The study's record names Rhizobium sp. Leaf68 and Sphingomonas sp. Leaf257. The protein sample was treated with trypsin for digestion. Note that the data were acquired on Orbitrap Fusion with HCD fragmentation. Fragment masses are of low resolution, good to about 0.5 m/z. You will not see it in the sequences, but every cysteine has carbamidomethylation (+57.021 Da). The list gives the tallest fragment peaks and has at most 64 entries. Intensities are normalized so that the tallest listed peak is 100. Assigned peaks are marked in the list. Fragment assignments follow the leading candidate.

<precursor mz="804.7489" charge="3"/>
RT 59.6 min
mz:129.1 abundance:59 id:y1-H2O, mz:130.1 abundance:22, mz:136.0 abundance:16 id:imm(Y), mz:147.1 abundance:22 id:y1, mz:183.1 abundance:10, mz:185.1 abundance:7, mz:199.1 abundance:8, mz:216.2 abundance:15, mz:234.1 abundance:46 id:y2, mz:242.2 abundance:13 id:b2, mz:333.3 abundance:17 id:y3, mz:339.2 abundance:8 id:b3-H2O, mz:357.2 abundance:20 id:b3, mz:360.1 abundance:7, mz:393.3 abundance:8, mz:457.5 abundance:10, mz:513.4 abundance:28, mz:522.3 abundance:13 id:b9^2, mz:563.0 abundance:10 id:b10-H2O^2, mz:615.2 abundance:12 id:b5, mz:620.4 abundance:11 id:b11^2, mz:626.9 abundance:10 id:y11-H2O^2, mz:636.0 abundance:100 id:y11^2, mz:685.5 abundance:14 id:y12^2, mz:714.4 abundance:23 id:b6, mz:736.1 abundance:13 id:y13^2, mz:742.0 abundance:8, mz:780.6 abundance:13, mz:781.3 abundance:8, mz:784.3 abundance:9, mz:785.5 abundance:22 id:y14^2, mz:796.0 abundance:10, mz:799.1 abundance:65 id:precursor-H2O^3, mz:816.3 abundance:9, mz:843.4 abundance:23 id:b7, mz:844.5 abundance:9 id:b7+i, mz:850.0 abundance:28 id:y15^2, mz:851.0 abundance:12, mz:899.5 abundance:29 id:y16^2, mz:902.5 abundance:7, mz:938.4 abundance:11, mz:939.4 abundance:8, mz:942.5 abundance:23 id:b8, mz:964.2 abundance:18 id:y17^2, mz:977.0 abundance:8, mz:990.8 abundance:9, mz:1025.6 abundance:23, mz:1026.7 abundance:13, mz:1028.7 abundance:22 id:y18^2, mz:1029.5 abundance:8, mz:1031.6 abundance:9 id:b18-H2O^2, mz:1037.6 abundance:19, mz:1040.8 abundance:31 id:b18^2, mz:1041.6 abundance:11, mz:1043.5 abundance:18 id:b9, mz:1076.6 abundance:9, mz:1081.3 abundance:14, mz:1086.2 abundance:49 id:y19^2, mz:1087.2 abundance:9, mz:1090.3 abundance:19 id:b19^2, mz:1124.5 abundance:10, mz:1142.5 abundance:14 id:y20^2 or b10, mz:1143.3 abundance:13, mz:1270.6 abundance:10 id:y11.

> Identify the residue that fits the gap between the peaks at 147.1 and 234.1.
The peaks are 87.0 apart, matching serine (S) with residue mass 87.0.

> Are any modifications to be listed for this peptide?
Modifications to report: none.

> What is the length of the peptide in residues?
It contains 21 residues.

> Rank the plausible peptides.
* KLDEEVEVTVPSGDRYYVVSK, secure